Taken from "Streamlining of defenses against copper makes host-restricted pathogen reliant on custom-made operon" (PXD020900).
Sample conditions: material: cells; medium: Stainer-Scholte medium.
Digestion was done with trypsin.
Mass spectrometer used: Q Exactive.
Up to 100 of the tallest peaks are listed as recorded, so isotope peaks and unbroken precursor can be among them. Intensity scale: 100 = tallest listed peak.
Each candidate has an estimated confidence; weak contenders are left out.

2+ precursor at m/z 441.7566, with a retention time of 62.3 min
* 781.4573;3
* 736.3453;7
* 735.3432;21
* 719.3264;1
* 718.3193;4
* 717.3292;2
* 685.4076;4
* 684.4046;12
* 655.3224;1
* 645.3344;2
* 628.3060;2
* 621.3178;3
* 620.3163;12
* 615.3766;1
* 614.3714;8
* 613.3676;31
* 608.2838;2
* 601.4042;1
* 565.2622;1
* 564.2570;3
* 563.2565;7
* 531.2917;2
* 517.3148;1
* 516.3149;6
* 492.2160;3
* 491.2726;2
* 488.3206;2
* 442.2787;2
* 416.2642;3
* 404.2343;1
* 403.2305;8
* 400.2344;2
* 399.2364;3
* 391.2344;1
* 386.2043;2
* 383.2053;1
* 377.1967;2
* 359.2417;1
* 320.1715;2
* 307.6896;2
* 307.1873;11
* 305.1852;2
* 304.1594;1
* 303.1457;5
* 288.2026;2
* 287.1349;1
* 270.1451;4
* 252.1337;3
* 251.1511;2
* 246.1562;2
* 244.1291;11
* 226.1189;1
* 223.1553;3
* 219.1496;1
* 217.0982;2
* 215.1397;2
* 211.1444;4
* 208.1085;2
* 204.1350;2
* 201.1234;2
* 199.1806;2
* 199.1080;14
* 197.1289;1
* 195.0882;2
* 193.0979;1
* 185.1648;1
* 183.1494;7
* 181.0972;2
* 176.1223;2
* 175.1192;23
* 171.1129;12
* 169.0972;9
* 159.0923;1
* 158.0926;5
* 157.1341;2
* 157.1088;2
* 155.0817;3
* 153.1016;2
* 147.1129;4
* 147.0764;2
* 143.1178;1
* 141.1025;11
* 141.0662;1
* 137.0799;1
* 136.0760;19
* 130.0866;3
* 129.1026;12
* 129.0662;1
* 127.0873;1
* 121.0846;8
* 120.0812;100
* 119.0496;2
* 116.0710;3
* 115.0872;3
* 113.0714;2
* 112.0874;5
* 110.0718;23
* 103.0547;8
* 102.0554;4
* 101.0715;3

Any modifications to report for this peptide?
None.

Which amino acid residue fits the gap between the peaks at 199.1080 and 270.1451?
Observed 71.0371, residue mass 71.0371, matched to alanine (A).

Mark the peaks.
175.1192 y(1), 304.1594 y(2), 403.2305 y(3), 516.3149 y(4), 613.3676 y(5), 307.1873 y(5)(2+), 684.4046 y(6), 781.4573 y(7), 391.2344 y(7)(2+), 199.1080 b(2), 270.1451 b(3), 157.1088 y(1)-H2O, 158.0926 y(1)-NH3, 287.1349 y(2)-NH3, 386.2043 y(3)-NH3, 181.0972 b(2)-H2O, 252.1337 b(3)-H2O, 171.1129 a(2), 102.0554 Imm-E, 112.0874 Imm-R-NH3, 176.1223 y(1) M+1, 307.6896 y(5)(2+) M+1, 404.2343 y(3) M+1, 517.3148 y(4) M+1, 614.3714 y(5) M+1, 615.3766 y(5) M+2, 685.4076 y(6) M+1

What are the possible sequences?
TPAPIVER (near certain)
Another precursor seems to contribute: YRQDLNDQLR, charge 3, m/z 440.89; its peaks: 288.2026 y(2), 320.1715 b(2), 416.2642 y(3), 531.2917 y(4), 563.2565 b(4), 645.3344 y(5)